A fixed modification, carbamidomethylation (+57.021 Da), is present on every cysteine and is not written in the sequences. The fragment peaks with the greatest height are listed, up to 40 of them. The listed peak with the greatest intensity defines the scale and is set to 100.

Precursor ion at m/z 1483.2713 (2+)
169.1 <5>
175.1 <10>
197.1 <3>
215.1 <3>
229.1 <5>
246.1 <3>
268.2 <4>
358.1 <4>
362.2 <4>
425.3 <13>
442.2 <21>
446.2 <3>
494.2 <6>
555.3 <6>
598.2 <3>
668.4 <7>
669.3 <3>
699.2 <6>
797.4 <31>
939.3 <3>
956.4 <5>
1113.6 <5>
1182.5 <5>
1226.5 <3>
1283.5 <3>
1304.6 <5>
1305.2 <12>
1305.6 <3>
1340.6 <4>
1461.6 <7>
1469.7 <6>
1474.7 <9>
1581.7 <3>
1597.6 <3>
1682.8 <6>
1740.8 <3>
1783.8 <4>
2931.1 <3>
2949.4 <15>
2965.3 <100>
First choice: AGNDANRQELLTTLQNLSNDELLPVAR
Probability: 0.99
Mods: none | Error: +0.5 ppm | Matched intensity: 49% | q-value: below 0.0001 | Protein match: Phosphoenolpyruvate carboxylase (ppc, Q8X743) | Observed mass: 2964.528 Da
Ions assigned: 175.1 = y1; 246.1 = y2; 442.2 = y4; 555.3 = y5; 668.4 = y6; 797.4 = y7; 1113.6 = y10; 1226.5 = y11; 1340.6 = y12; 1581.7 = y14; 1682.8 = y15; 1783.8 = y16; 1305.2 = y23^2; 358.1 = b4; 699.2 = b7; 956.4 = b9; 1182.5 = b11; 1283.5 = b12; 229.1 = y2-NH3; 425.3 = y4-NH3; 939.3 = b9-NH3; 215.1 = a3; 1469.7 = a14; 669.3 = y6 M+1

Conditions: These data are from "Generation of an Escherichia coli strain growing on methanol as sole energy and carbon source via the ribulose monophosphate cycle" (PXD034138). Species: Escherichia coli. Recorded for this sample: material: cells. Enzyme used for proteolysis: trypsin. Spectrometer: Orbitrap Fusion Lumos. Fragment masses are of low resolution, good to about 0.5 m/z.